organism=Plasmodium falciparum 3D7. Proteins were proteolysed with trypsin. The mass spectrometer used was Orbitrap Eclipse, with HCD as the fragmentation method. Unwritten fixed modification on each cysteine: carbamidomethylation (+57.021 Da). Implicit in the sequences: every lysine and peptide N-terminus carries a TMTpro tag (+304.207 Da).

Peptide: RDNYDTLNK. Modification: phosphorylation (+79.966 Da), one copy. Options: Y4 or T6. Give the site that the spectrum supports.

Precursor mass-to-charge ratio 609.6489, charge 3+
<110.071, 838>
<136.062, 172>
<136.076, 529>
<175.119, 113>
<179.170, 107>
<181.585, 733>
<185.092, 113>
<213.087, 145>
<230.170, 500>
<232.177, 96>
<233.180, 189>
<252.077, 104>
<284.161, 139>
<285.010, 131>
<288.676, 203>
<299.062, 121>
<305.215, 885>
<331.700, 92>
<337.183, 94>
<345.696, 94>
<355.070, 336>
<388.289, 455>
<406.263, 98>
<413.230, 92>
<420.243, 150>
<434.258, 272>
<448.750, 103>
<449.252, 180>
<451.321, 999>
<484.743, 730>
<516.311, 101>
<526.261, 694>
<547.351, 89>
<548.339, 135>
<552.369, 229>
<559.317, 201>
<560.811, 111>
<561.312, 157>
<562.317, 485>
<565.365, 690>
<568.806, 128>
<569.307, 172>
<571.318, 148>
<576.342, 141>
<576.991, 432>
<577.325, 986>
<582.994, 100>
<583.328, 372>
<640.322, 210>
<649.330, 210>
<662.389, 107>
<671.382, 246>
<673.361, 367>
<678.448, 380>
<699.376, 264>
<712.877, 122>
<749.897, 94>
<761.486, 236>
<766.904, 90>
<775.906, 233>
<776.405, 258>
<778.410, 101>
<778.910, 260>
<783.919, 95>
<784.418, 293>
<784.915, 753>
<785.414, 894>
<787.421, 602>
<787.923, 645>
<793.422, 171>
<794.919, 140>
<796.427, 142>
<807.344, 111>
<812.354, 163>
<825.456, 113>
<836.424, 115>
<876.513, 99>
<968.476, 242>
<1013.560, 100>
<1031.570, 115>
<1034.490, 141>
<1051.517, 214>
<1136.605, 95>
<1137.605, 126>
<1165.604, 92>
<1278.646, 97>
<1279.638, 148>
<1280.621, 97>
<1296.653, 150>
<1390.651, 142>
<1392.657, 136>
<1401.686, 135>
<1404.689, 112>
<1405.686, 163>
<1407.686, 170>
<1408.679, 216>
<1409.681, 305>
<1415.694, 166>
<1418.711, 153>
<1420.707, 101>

The peptide is RDNYDT[Phospho]LNK, with the modification on T6. A modification at T6 accounts for b5++ at 484.743 and b5 at 968.476, whereas one at Y4 does not.

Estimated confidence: 98%
Identified fragments:
136.076,imm. Y
288.676,b2++
305.215,intact tag
337.183,b3-NH3++
345.696,b3++
451.321,y1
484.743,b5++
526.261,b6-H3PO4++
547.351,y2-H2O
559.317,b2-NH3
565.365,y2
576.342,b2
576.991,prec-H3PO4+++
662.389,a3
673.361,b3-NH3
678.448,y3
761.486,y4-H3PO4
836.424,b4-NH3
876.513,y5-H3PO4
968.476,b5
1051.517,b6-H3PO4
1278.646,b8-H3PO4
1279.638,b8-H3PO4 isotope